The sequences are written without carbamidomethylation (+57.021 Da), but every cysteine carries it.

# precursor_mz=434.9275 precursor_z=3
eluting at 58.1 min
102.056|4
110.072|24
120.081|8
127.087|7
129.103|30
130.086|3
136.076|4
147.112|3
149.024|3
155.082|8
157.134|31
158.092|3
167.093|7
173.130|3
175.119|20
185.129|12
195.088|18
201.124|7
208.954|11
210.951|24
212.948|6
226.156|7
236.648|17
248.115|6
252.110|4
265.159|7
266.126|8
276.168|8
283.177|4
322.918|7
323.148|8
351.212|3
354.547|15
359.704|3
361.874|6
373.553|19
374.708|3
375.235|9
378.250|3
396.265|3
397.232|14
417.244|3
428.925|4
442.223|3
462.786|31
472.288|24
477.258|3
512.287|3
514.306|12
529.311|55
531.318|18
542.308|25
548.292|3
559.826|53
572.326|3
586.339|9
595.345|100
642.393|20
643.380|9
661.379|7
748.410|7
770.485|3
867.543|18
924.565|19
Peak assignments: 175.119 [y1 +R], 276.168 [y2 +T], 375.235 [y3 +V], 472.288 [y4 +P], 236.648 [y4++], 529.311 [y5 +G], 265.159 [y5++], 642.393 [y6 +L], 770.485 [y7 +K], 867.543 [y8 +P], 924.565 [y9 +G], 462.786 [y9++], 531.318 [y10++ +H], 354.547 [y10+++], 559.826 [y11++ +G], 373.553 [y11+++], 595.345 [y12++ +A], 397.232 [y12+++], 185.129 [b2 +LA], 661.379 [b7], 514.306 [b11++], 158.092 [y1-NH3], 512.287 [y5-NH3], 586.339 [y12-H2O++], 157.134 [a2], 428.925 [prec-H2O+++], 127.087 [int. GP-CO], 155.082 [int. GP], 167.093 [int. GH-CO], 173.130 [int. VT-CO], 195.088 [int. GH], 201.124 [int. VT], 226.156 [int. PK], 252.110 [int. GHG], 266.126 [int. AGH], 283.177 [int. GPK], 323.148 [int. AGHG], 110.072 [imm. H]
Suggested sequence: LAGHGPKLGPVTR, probability 99%
Modified residues: none | From protein: Glycogen debranching enzyme (AGL, P35573) | Organism: Homo sapiens | Measured neutral mass: 1301.761 Da

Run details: The biological material was derived from Homo sapiens. Recorded for this sample: method: Q Exactive, LC-MS/MS. Enzyme used for proteolysis: trypsin. Fragmentation method: HCD.